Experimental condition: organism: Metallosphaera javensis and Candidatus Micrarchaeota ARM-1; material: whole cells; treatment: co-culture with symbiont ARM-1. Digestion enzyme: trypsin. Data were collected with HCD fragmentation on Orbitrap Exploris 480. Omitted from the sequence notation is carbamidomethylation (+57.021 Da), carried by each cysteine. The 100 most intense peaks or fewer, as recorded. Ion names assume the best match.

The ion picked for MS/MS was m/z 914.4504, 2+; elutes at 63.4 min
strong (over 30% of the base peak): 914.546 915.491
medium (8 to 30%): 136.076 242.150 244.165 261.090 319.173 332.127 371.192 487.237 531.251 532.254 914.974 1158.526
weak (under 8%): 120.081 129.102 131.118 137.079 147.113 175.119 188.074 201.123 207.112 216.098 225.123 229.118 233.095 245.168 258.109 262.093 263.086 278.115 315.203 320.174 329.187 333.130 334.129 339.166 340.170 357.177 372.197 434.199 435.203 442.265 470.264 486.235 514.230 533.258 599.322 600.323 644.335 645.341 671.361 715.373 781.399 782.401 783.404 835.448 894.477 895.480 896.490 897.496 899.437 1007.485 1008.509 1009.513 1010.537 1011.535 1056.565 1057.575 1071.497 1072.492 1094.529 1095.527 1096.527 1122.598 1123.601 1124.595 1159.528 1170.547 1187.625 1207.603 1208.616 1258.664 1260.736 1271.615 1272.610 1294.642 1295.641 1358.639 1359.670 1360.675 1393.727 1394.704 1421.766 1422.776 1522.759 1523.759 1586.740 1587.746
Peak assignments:
- y1+ +R, 175.12
- y7+, 899.44
- y9+ +GD, 1071.50
- y10+ +S, 1158.53
- y11+ +I, 1271.62
- y12+ +S, 1358.64
- y14+ +EV, 1586.74
- b2+ +LQ, 242.15
- b3+ +E, 371.19
- b4+ +V, 470.26
- y7-CH4SO+, 835.45
- y10-CH4SO+, 1094.53
- y11-CH4SO+, 1207.60
- y12-CH4SO+, 1294.64
- y14-CH4SO+, 1522.76
- b2-NH3+, 225.12
- a4+, 442.27
- immonium F, 120.08
- b3+ isotope, 372.20
- y9+ isotope, 1072.49
- y10-CH4SO+ isotope, 1095.53
- y10-CH4SO+ 2nd isotope, 1096.53
- y10+ isotope, 1159.53
- y11-CH4SO+ isotope, 1208.62
- y11+ isotope, 1272.61
- y12-CH4SO+ isotope, 1295.64
- y14-CH4SO+ isotope, 1523.76
- y14+ isotope, 1587.75
Sequences that fit:
1. LQEVSISGDFFVM(+15.99)SPR	99%
Mods: oxidation on M13
Calculated mass: 1826.8873 Da
Bond coverage: 8 of 15